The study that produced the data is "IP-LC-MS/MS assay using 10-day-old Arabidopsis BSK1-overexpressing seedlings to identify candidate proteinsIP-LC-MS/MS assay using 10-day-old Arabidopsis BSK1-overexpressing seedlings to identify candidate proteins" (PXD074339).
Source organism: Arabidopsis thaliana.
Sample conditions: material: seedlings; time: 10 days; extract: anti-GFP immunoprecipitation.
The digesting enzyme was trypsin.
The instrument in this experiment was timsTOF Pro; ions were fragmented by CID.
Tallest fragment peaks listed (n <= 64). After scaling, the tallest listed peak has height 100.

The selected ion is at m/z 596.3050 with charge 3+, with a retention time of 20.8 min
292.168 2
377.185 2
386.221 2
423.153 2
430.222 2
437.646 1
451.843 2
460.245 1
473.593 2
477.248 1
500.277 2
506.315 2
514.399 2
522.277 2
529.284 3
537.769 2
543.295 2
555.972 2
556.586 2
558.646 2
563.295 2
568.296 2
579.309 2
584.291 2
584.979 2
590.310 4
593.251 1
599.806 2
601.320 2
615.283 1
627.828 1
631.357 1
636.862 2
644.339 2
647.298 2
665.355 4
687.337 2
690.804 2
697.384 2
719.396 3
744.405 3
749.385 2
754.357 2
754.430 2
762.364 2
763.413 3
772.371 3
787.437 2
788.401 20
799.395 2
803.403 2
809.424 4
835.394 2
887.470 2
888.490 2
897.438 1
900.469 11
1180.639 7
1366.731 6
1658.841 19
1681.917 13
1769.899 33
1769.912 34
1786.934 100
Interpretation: KYEIQTHVTTQGPER [99%]
Modified residues: none; Chemical formula: C77H123N23O26; Calculated monoisotopic mass: 1785.9010 Da; Mass error: -4.4 ppm; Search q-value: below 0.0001; Observed mass: 1785.893 Da; Residues whose order the peaks leave open: I4-Q5, G12-R15
Annotation: 788.401 (y7), 887.470 (y8), 563.295 (y10^2), 1366.731 (y12), 1658.841 (y14), 292.168 (b2), 763.413 (b6), 900.469 (b7), 500.277 (b8^2), 601.320 (b10^2), 665.355 (b11^2), 568.296 (y5-H2O), 644.339 (b5-H2O), 590.310 (parent-H2O^3), 1786.934 (parent)